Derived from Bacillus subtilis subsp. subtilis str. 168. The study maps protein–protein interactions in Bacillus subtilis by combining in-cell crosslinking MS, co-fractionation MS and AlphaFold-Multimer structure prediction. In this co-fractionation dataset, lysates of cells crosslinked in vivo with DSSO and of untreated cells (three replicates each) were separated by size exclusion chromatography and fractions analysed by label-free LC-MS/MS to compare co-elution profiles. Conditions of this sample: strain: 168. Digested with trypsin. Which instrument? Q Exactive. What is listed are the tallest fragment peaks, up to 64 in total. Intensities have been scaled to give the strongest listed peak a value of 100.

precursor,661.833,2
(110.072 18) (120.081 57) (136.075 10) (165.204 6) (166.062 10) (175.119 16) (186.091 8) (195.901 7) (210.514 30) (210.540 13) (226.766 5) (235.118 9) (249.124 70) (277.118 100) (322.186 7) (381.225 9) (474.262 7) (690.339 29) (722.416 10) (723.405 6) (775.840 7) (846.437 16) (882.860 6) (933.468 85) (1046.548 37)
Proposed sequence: FEISGVSEEVAR 0.99
Modifications: none; Theoretical neutral mass: 1321.6514 Da; Intensity explained: 72%; Backbone bonds with an ion: 6 of 11; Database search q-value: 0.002; Protein's organism: Bacillus subtilis; Neutral mass: 1321.651 Da; Specificity: one end was not made by the enzyme; Stretches of unproven order: F1-E2, G5-V6, S7-E8, E9-A11
Labelled peaks:
(110.072 18)(?) (120.081 57)(immonium F) (136.075 10)(?) (165.204 6)(?) (166.062 10)(?) (175.119 16)(y1) (186.091 8)(?) (195.901 7)(?) (210.514 30)(?) (210.540 13)(?) (226.766 5)(?) (235.118 9)(?) (249.124 70)(a2) (277.118 100)(b2) (322.186 7)(?) (381.225 9)(?) (474.262 7)(y4) (690.339 29)(y6) (722.416 10)(?) (723.405 6)(?) (775.840 7)(?) (846.437 16)(y8) (882.860 6)(?) (933.468 85)(y9) (1046.548 37)(y10)